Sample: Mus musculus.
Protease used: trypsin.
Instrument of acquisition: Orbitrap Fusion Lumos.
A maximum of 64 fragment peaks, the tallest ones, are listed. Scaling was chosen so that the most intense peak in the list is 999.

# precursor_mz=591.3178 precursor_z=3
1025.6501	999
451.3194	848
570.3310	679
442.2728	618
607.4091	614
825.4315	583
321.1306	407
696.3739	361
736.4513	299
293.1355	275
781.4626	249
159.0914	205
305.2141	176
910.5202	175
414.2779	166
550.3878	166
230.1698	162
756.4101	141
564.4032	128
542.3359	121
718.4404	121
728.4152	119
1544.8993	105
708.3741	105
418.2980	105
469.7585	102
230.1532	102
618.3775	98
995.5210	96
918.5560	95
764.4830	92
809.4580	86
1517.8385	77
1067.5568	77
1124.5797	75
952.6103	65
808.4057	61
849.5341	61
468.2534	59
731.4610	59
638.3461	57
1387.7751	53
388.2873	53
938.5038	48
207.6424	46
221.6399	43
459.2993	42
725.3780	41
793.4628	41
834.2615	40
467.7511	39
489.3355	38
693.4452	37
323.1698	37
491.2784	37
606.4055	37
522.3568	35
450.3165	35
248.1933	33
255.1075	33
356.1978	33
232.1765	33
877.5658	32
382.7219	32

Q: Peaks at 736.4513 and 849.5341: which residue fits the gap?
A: The gap amounts to 113.0828; the matching residue is leucine or isoleucine (L/I) at residue mass 113.0841.

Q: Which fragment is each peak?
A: W immonium 159.0914; b(1)²⁺ 221.6399; tag ion 305.2141; a(1) 414.2779; b(1) 442.2728; y(1) 451.3194; b(5)-H3PO4²⁺ 469.7585; a(2) 542.3359; y(2) 550.3878; b(2) 570.3310; y(3) 607.4091; y(4)-H2O 718.4404; a(3) 728.4152; y(4) 736.4513; b(3) 756.4101; b(4)-H3PO4 825.4315; y(5) 849.5341; y(6)-H3PO4 918.5560; b(6)-H3PO4 1067.5568; b(7)-H3PO4 1124.5797

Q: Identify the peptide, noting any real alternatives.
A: [TMTpro]-HQWS[Phospho]LEGVK[TMTpro]
Confidence: 0.99

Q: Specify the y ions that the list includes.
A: y1, y2, y3, y4 and y5.

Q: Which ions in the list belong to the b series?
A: b1, b2 and b3.

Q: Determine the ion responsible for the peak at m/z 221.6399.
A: m/z 221.6399: b(1)²⁺, the first residue (H), charge 2+.

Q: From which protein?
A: Pro-interleukin-16 (Il16, O54824), residues 465 to 473.